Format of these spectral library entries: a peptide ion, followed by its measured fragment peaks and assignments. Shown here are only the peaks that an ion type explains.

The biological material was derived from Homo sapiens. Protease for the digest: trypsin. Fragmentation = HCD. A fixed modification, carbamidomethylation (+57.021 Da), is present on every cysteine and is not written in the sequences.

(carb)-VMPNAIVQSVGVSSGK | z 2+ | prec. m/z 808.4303
143.081	9	b1
147.113	6	y1
212.102	40	int PN
283.140	71	int PNA
284.197	5	int AIV
291.167	9	y3
378.197	28	y4
396.225	36	int PNAI
414.179	11	int MPNA
477.267	6	y5
534.287	21	y6
556.251	11	b5
557.808	6	y12-NH3²⁺
623.350	7	y13²⁺
671.869	50	y14²⁺
720.386	33	y8
728.873	7	y15-NH3²⁺
737.389	12	y15²⁺
848.450	40	y9
947.517	100	y10
1060.604	35	y11
1131.639	21	y12
Est. probability: 0.99

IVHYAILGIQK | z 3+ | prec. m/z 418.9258
110.072	26	immonium H
129.103	24	y1-H2O
130.087	11	y1-NH3
136.076	16	immonium Y
143.119	14	int LG-CO
147.114	17	y1
171.114	12	int LG
185.166	5	a2
237.136	12	int VH
242.150	6	int IQ
257.162	20	y2-H2O
258.146	42	y2-NH3
275.173	23	y2
279.686	10	y5²⁺
299.172	10	int GIQ
301.131	11	int HY
350.220	33	b3
372.167	13	int HYA
388.257	10	y3
400.203	6	int VHY
445.279	100	y4
471.236	14	int VHYA
485.252	7	int HYAI
513.286	22	b4
556.326	15	a5
558.365	43	y5
584.323	85	b5
669.410	8	a6
697.407	37	b6
905.550	7	y8
Est. probability: 0.99

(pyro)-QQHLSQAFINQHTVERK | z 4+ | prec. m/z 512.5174
101.071	8	immonium Q
110.072	15	immonium H
120.081	100	immonium F
129.102	7	y1-H2O
233.165	15	int FI-CO
243.109	4	int NQ
261.159	5	int FI
280.135	4	b5-H2O²⁺
303.214	7	y2
344.164	9	b6-H2O²⁺
377.156	24	b3
385.220	8	y6²⁺
388.688	5	b7²⁺
440.738	8	y7-NH3²⁺
462.245	10	a4
490.241	23	b4
497.266	5	y8-H2O²⁺
497.758	9	y8-NH3²⁺
506.270	40	y8²⁺
531.326	7	y4
553.808	6	y9-H2O²⁺
554.304	8	y9-NH3²⁺
559.262	10	b5-H2O
562.812	48	y9²⁺
577.275	18	b5
627.836	8	y10-NH3²⁺
632.374	15	y5
636.346	39	y10²⁺
671.865	18	y11²⁺
687.321	11	b6-H2O
705.331	24	b6
759.341	8	b7-NH3
769.430	15	y6
776.368	24	b7
897.490	5	y7
906.411	5	b8-NH3
1011.532	6	y8
Est. probability: 0.99

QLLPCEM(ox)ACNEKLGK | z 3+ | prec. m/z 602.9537
101.070	6	a1
102.054	4	immonium E
129.102	17	y1-H2O
133.042	5	immonium C(cam)
147.112	5	y1
204.134	21	y2
214.155	38	a2
224.138	9	b2-H2O
225.123	4	b2-NH3
230.096	6	int PC-CO
242.149	30	b2
258.091	7	int PC
317.219	12	y3
337.223	11	b3-H2O
355.230	11	b3
387.134	7	int PCE
424.715	4	y7²⁺
484.880	17	y12³⁺
534.171	6	int PCEM(ox)
596.953	11	prec-H2O³⁺
678.286	10	y11²⁺
688.408	6	y6
694.819	27	y12-CH4SO²⁺
717.824	5	y12-H2O²⁺
718.314	6	y12-NH3²⁺
723.362	5	b6-H2O
726.818	100	y12²⁺
783.356	16	y13²⁺
848.433	11	y7
919.468	11	y8
Est. probability: 0.99